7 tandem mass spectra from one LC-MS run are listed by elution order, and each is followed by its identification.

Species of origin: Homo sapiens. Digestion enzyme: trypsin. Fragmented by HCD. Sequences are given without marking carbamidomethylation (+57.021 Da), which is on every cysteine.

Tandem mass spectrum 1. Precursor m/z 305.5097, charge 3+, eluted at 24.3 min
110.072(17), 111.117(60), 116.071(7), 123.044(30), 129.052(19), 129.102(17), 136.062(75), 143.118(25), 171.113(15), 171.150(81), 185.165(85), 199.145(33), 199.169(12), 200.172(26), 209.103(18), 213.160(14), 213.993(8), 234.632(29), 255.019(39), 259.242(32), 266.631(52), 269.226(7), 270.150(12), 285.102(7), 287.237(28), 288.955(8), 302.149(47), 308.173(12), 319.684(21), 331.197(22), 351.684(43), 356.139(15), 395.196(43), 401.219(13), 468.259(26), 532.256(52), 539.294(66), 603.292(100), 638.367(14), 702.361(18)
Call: LVVAHM(ox)TK (almost certain, 99%)
Calculated monoisotopic mass: 913.5055 Da
Precursor mass error: +1.9 ppm
Peak labels: 603.292 -> y5, 185.165 -> a2, 539.294 -> y5-CH4SO, 532.256 -> y4, 266.631 -> y4(2+), 302.149 -> y5(2+), 395.196 -> y3, 351.684 -> y6(2+), 234.632 -> y4-CH4SO(2+), 468.259 -> y4-CH4SO, 331.197 -> y3-CH4SO, 319.684 -> y6-CH4SO(2+), 702.361 -> y6, 129.102 -> y1-H2O, 110.072 -> imm. H, 356.139 -> int. AHM(ox), 213.160 -> b2, 638.367 -> y6-CH4SO, 401.219 -> y7(2+), 270.150 -> y5-CH4SO(2+), 308.173 -> int. VAH, 116.071 -> y2-NH3(2+)

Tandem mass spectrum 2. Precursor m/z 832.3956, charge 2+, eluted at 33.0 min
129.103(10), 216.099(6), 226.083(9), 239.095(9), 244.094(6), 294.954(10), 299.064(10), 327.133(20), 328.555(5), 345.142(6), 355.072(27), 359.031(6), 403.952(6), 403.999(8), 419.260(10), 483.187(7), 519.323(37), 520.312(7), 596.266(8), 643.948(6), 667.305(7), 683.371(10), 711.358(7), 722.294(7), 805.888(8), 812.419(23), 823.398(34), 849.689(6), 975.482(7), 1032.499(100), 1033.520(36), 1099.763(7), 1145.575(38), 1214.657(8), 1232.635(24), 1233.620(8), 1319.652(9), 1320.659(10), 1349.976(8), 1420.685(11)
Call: ENTSSLGYEYTGSKK (almost certain, 99%)
Calculated monoisotopic mass: 1662.7737 Da
Precursor mass error: +1.8 ppm
Taxon: Homo sapiens
Peak labels: 1032.499 -> y9, 1145.575 -> y10, 823.398 -> precursor-H2O(2+), 1232.635 -> y11, 812.419 -> y7, 327.133 -> b3-H2O, 1420.685 -> y13, 1320.659 -> y12+i, 683.371 -> y6, 419.260 -> y4, 129.103 -> y1-H2O, 1319.652 -> y12, 226.083 -> b2-H2O, 975.482 -> y8, 520.312 -> y5, 216.099 -> a2, 244.094 -> b2, 345.142 -> b3

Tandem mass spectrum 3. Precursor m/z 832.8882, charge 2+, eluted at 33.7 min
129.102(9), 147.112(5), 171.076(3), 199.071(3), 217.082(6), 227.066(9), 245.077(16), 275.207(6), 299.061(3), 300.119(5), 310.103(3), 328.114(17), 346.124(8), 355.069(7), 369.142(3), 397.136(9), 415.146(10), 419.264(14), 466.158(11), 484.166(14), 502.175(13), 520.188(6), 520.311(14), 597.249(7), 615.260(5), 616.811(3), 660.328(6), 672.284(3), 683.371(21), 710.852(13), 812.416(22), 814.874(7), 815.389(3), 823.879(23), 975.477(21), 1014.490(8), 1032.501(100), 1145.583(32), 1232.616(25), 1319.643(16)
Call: EN(deam)TSSLGYEYTGSKK (almost certain, 99%)
Calculated monoisotopic mass: 1663.7577 Da
Precursor mass error: +2.5 ppm
Taxon: Homo sapiens
Peak labels: 1032.501 -> y9, 1145.583 -> y10, 1232.616 -> y11, 823.879 -> precursor-H2O(2+), 812.416 -> y7, 975.477 -> y8, 683.371 -> y6, 328.114 -> b3-H2O, 245.077 -> b2, 1319.643 -> y12, 520.311 -> y5, 419.264 -> y4, 710.852 -> y13(2+), 502.175 -> b5-H2O, 415.146 -> b4-H2O, 129.102 -> y1-H2O, 227.066 -> b2-H2O, 346.124 -> b3, 1014.490 -> y9-H2O, 520.188 -> b5, 217.082 -> a2, 660.328 -> y12(2+), 275.207 -> y2, 615.260 -> b6-H2O, 147.112 -> y1, 616.811 -> y11(2+), 672.284 -> b7-H2O

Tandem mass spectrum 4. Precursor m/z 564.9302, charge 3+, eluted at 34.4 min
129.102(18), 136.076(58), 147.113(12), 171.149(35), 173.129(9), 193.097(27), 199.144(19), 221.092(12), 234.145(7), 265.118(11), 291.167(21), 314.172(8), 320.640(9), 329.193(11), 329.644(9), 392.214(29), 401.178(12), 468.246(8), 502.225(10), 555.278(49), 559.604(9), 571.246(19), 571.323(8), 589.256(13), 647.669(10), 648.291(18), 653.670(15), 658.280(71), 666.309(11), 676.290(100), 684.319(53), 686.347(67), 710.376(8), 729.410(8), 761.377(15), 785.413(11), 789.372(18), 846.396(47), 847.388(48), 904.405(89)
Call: REN(deam)TSSLGYEYTGSK (almost certain, 99%)
Calculated monoisotopic mass: 1691.7639 Da
Precursor mass error: +2.9 ppm
Taxon: Homo sapiens
Peak labels: 676.290 -> b6, 904.405 -> y8, 658.280 -> b6-H2O, 136.076 -> imm. Y, 684.319 -> y6, 555.278 -> y5, 847.388 -> y7, 846.396 -> b8, 392.214 -> y4, 193.097 -> int. GY-CO, 291.167 -> y3, 571.246 -> b5-H2O, 129.102 -> y1-H2O, 789.372 -> b7, 648.291 -> a6, 761.377 -> a7, 589.256 -> b5, 401.178 -> b3, 147.113 -> y1, 221.092 -> int. GY, 265.118 -> int. YT, 666.309 -> y6-H2O, 502.225 -> b4, 329.644 -> b6-H2O(2+), 234.145 -> y2

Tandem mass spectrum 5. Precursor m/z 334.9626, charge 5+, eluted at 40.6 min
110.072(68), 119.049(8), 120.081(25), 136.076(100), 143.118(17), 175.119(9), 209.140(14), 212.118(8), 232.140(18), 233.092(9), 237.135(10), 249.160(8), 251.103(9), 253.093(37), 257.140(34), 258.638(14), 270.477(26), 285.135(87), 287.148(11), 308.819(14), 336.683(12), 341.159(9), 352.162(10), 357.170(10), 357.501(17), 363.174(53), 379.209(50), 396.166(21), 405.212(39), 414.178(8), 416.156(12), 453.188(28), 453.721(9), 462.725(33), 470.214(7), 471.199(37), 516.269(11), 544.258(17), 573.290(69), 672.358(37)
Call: HFEGIYDHVGHFGR (almost certain, 99%)
Calculated monoisotopic mass: 1669.7750 Da
Precursor mass error: +1.0 ppm
Taxon: Homo sapiens
Peak labels: 136.076 -> imm. Y, 285.135 -> b2, 573.290 -> y5, 110.072 -> imm. H, 363.174 -> y9(3+), 379.209 -> y3, 405.212 -> y7(2+), 672.358 -> y6, 471.199 -> b4, 253.093 -> int. DH, 257.140 -> a2, 462.725 -> y8(2+), 453.188 -> b4-H2O, 270.477 -> y7(3+), 120.081 -> imm. F, 396.166 -> b3-H2O, 232.140 -> y2, 544.258 -> y9(2+), 308.819 -> y8(3+), 209.140 -> int. HV-CO, 258.638 -> y4(2+), 416.156 -> int. YDH, 336.683 -> y6(2+), 287.148 -> y5(2+), 516.269 -> y4, 237.135 -> int. HV, 352.162 -> int. DHV, 453.721 -> y8-H2O(2+), 175.119 -> y1, 414.178 -> b3

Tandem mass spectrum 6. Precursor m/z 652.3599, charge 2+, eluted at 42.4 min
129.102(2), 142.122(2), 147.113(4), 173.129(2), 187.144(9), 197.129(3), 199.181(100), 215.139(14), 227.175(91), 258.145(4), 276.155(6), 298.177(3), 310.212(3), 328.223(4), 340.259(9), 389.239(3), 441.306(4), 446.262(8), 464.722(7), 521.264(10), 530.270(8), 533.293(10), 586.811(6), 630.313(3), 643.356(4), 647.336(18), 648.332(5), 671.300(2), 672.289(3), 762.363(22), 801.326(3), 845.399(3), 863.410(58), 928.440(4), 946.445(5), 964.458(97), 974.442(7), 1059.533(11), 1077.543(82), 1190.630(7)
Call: LLLTTN(deam)NSGLEK (highly likely, 95%)
Calculated monoisotopic mass: 1302.7031 Da
Precursor mass error: +1.6 ppm
Taxon: Homo sapiens
Peak labels: 199.181 -> a2, 964.458 -> y9, 227.175 -> b2, 1077.543 -> y10, 863.410 -> y8, 762.363 -> y7, 647.336 -> y6, 215.139 -> int. LT, 1059.533 -> y10-H2O, 533.293 -> y5, 340.259 -> b3, 187.144 -> int. LT-CO, 446.262 -> y4, 530.270 -> y10-H2O(2+), 1190.630 -> y11, 276.155 -> y2, 586.811 -> y11-H2O(2+), 946.445 -> y9-H2O, 441.306 -> b4, 328.223 -> int. LLT, 643.356 -> precursor-H2O(2+), 258.145 -> y2-H2O, 147.113 -> y1, 310.212 -> int. LLT-H2O, 197.129 -> int. LT-H2O, 845.399 -> y8-H2O, 389.239 -> y3, 630.313 -> y6-NH3, 129.102 -> y1-H2O

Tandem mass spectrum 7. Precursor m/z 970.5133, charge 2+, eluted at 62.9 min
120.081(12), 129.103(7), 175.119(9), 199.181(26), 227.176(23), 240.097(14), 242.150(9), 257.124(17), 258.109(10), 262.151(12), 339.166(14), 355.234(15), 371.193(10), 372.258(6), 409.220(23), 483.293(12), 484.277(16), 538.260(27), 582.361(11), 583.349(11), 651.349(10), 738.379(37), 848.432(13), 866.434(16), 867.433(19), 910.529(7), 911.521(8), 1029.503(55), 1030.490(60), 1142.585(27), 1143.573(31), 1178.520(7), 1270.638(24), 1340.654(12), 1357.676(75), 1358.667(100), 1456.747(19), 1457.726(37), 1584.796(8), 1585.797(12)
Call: LLQQ(deam)VSQIYQSIEFSR (highly likely, 85%) or LLQQVSQIYQSIEFSR via the M+1 peak (less likely, 10%)
Calculated monoisotopic mass: 1939.0051 Da
Precursor mass error: +3.6 ppm
Taxon: Homo sapiens
Peak labels for the first candidate: 1357.676 -> y11, 1029.503 -> y8, 738.379 -> y6, 538.260 -> y4, 1142.585 -> y9, 199.181 -> a2, 1270.638 -> y10, 409.220 -> y3, 227.176 -> b2, 1456.747 -> y12, 866.434 -> y7, 484.277 -> b4, 355.234 -> b3, 848.432 -> y7-H2O, 262.151 -> y2, 1340.654 -> y11-NH3, 1585.797 -> y13, 120.081 -> imm. F, 583.349 -> b5, 651.349 -> y5, 371.193 -> int. LQQ(deam), 258.109 -> int. QQ(deam), 242.150 -> int. LQ, 175.119 -> y1, 911.521 -> b8